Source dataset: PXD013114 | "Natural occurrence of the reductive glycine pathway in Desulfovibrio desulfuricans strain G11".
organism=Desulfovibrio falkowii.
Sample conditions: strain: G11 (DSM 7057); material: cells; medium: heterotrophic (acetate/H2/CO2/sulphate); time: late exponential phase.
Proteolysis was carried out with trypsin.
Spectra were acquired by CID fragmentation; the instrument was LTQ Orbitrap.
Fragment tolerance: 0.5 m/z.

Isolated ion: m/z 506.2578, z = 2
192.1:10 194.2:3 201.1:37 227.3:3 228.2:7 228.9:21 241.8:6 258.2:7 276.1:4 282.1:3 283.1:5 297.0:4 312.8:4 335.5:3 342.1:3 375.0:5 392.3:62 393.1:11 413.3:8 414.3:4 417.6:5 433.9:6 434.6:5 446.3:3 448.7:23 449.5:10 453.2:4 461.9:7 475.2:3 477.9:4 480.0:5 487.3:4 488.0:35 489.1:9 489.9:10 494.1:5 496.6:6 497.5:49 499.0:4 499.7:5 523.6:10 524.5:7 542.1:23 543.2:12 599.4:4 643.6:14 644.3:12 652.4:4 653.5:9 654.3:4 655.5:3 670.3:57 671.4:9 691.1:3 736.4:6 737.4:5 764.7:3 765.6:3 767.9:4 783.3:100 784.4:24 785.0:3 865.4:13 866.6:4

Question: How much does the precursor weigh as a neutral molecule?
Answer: The calculation (m/z − 1.00728) × 2 returns 1010.501 Da.

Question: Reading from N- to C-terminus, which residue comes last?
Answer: K, that is, lysine.

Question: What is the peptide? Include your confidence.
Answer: DILQEHEK, probability 0.99

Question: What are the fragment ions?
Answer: 783.3: y6, 392.3: y6++, 670.3: y5, 497.5: parent-H2O++, 201.1: a2, 784.4: y6 iso1, 542.1: y4, 448.7: y7++, 228.9: b2, 865.4: b7, 671.4: y5 iso1, 413.3: y3, 258.2: y2-H2O, 736.4: b6, 276.1: y2, 453.2: b4-NH3, 599.4: b5, 342.1: b3

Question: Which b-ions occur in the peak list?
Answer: b2, b3, b5, b6 and b7.

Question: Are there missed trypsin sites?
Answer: No.

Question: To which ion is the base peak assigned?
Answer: The ion at m/z 783.3 is y6, corresponding to the last 6 residues (LQEHEK), charge 1+.